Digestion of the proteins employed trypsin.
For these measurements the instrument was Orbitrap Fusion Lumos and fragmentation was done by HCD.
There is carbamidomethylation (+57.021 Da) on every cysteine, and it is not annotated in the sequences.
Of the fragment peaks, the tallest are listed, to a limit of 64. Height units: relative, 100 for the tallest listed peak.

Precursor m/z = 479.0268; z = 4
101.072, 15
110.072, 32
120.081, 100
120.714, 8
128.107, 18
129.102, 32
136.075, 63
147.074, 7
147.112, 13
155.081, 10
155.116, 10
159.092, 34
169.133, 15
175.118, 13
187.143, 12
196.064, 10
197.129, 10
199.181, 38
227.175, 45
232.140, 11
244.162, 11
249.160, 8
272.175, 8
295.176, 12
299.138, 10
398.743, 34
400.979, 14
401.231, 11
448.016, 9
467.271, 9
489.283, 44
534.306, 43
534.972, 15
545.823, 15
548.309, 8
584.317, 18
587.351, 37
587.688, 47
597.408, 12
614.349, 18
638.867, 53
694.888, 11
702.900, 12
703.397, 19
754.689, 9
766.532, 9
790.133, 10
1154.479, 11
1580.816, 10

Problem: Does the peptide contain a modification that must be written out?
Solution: No reportable modification.

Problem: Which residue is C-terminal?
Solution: Arginine, symbol R.

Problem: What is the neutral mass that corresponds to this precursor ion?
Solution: With 1.00728 as the proton mass, (m/z − 1.00728) × 4 = 1912.078 Da.

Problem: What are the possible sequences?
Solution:
  QALPVQWLHRPLLEGR (0.99)

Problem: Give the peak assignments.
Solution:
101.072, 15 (a1)
110.072, 32 (imm H)
120.081, 100 (?)
120.714, 8 (?)
128.107, 18 (?)
129.102, 32 (?)
136.075, 63 (?)
147.074, 7 (?)
147.112, 13 (?)
155.081, 10 (?)
155.116, 10 (?)
159.092, 34 (imm W)
169.133, 15 (?)
175.118, 13 (y1)
187.143, 12 (?)
196.064, 10 (?)
197.129, 10 (?)
199.181, 38 (?)
227.175, 45 (?)
232.140, 11 (y2)
244.162, 11 (?)
249.160, 8 (?)
272.175, 8 (?)
295.176, 12 (b3-H2O)
299.138, 10 (?)
398.743, 34 (?)
400.979, 14 (y13 4+)
401.231, 11 (y13 4+ isotope)
448.016, 9 (?)
467.271, 9 (?)
489.283, 44 (y8 2+)
534.306, 43 (y13 3+)
534.972, 15 (?)
545.823, 15 (y9 2+)
548.309, 8 (?)
584.317, 18 (?)
587.351, 37 (y5)
587.688, 47 (?)
597.408, 12 (?)
614.349, 18 (?)
638.867, 53 (y10 2+)
694.888, 11 (?)
702.900, 12 (y11 2+)
703.397, 19 (y11 2+ isotope)
754.689, 9 (?)
766.532, 9 (?)
790.133, 10 (?)
1154.479, 11 (?)
1580.816, 10 (?)